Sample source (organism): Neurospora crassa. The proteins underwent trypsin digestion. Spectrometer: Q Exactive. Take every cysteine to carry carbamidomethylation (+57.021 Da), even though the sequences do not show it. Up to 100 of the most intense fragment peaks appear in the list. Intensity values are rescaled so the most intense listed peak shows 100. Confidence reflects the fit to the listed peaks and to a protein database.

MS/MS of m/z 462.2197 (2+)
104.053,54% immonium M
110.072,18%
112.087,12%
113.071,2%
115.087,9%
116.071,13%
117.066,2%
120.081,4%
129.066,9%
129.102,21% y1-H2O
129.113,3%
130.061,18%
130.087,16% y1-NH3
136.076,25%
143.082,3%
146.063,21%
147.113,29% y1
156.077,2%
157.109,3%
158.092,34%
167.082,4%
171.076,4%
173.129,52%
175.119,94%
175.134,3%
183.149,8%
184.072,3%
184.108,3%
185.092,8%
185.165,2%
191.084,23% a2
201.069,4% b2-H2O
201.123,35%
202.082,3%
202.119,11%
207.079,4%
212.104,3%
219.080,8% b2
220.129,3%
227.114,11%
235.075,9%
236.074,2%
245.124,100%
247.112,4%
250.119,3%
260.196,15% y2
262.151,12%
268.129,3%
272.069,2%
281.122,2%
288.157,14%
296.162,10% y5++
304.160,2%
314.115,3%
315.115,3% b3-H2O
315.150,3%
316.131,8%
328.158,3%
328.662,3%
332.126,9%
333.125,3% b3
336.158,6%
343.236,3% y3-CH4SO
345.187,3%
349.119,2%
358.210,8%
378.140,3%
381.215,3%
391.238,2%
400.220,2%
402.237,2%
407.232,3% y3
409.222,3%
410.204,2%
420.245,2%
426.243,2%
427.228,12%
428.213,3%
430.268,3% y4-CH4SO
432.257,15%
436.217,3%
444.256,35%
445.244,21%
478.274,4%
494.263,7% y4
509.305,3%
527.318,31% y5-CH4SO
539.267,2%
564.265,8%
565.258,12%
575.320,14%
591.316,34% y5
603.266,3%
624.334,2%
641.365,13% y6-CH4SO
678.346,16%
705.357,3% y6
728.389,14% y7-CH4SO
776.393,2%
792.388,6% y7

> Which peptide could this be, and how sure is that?
MSNPSM[+15.9949]IK
Estimated probability: 99%
Alternative assignments: nothing close

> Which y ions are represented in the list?
y1, y2, y3, y4, y5, y6 and y7.

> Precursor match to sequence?
Calculated m/z: 462.2199; error: -0.4 ppm.

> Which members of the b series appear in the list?
b2 and b3.

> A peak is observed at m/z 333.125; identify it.
m/z 333.125 = b3; the first 3 residues (MSN), charge 1+.